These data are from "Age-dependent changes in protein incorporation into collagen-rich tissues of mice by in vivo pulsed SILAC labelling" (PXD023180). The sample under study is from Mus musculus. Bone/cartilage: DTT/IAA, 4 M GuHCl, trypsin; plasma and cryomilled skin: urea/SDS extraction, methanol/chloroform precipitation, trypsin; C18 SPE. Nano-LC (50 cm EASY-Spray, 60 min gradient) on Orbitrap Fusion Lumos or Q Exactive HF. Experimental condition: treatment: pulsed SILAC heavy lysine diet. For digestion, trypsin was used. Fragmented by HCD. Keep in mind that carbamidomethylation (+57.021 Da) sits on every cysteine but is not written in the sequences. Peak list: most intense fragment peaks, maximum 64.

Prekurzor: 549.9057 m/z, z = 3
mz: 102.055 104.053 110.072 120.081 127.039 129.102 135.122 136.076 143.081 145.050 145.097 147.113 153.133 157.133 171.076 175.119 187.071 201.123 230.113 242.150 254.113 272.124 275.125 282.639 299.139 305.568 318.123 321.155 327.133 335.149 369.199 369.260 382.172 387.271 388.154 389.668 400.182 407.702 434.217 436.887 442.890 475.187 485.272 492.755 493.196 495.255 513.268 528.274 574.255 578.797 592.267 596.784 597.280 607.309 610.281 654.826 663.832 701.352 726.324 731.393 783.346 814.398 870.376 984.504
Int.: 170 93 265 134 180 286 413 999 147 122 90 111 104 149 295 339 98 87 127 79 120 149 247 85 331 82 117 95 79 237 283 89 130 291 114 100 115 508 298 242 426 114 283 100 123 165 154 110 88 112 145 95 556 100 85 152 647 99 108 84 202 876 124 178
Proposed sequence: HHMSVADSGEYVCR
Estimated probability: 99%
Modifications: only the fixed ones
Theoretical neutral mass: 1646.6930 Da
Intensity explained: 34%
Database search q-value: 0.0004
From protein: Basement membrane-specific heparan sulfate proteoglycan core protein (Hspg2, Q05793)
Protein positions: 2009-2022
Measured neutral mass: 1646.695 Da
Order not shown by the fragments: M3-S4, A6-D7
Interpreted peaks:
102.055  Imm-E
104.053  Imm-M
110.072  Imm-H
136.076  Imm-Y
175.119  y1
275.125  b2
318.123  y2-NH3
335.149  y2
388.154  b3-H2O
389.668  b7^2
434.217  y3
475.187  b4-H2O
493.196  b4
574.255  b5-H2O
592.267  b5
597.280  y4
726.324  y5
783.346  y6
870.376  y7